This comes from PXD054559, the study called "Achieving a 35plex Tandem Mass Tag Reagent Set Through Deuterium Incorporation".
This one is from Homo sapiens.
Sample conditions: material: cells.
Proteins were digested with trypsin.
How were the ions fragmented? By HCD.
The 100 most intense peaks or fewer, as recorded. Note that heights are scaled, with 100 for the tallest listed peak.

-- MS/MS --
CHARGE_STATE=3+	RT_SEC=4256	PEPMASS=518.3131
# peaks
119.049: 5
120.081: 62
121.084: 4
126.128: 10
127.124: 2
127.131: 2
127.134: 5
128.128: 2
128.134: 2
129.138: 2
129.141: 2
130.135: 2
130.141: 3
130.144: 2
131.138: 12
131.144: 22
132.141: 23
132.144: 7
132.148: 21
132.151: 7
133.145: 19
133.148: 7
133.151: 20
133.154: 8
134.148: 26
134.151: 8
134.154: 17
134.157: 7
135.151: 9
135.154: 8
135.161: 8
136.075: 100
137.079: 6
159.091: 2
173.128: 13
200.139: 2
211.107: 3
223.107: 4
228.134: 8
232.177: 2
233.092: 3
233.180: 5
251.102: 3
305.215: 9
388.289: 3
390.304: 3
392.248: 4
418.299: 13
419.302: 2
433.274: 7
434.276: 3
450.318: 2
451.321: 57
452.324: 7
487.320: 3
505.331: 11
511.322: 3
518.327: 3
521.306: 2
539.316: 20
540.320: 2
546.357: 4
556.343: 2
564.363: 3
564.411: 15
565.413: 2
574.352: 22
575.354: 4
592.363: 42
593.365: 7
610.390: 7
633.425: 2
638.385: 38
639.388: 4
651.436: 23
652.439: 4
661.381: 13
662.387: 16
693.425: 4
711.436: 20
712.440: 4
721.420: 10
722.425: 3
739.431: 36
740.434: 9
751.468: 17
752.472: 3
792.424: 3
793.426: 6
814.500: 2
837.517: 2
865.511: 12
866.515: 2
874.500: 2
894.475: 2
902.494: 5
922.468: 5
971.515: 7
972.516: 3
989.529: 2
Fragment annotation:
120.081  immonium F
121.084  immonium F isotope
126.128  reporter ion
127.124  reporter ion
127.131  reporter ion
127.134  reporter ion
128.128  reporter ion
128.134  reporter ion
129.138  reporter ion
129.141  reporter ion
130.135  reporter ion
130.141  reporter ion
130.144  reporter ion
131.138  reporter ion
131.144  reporter ion
132.141  reporter ion
132.144  reporter ion
132.148  reporter ion
132.151  reporter ion
133.145  reporter ion
133.148  reporter ion
133.151  reporter ion
133.154  reporter ion
134.148  reporter ion
134.151  reporter ion
134.154  reporter ion
134.157  reporter ion
135.151  reporter ion
135.154  reporter ion
135.161  reporter ion
136.075  immonium Y
137.079  immonium Y isotope
223.107  YS-CO internal
233.092  YS-H2O internal
251.102  YS internal
305.215  intact tag
390.304  a1
418.299  b1
419.302  b1 isotope
451.321  y1
452.324  y1 isotope
487.320  b2-H2O
505.331  b2
564.363  a3
574.352  b3-H2O
575.354  b3-H2O isotope
592.363  b3
593.365  b3 isotope
633.425  y3-H2O
651.436  y3
652.439  y3 isotope
711.436  a4
712.440  a4 isotope
721.420  b4-H2O
722.425  b4-H2O isotope
739.431  b4
740.434  b4 isotope
814.500  y4
874.500  a5
902.494  b5
971.515  b6-H2O
972.516  b6-H2O isotope
989.529  b6
Peptide call: [+304.2071]-LSSFYSLK[+304.2071]
Confidence in the match: confident, 99%
Modifications: a TMTpro tag on the N-terminus and a TMTpro tag on K8 | Theoretical neutral mass: 1551.9158 Da | Precursor error: +1.1 ppm | Matched intensity: 76% | Bond coverage: 7 of 7 | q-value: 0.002 | Source protein: Serpin B5 (SERPINB5, P36952) | Protein's organism: Homo sapiens | Precursor neutral mass: 1551.917 Da | Residues the ladder does not order: none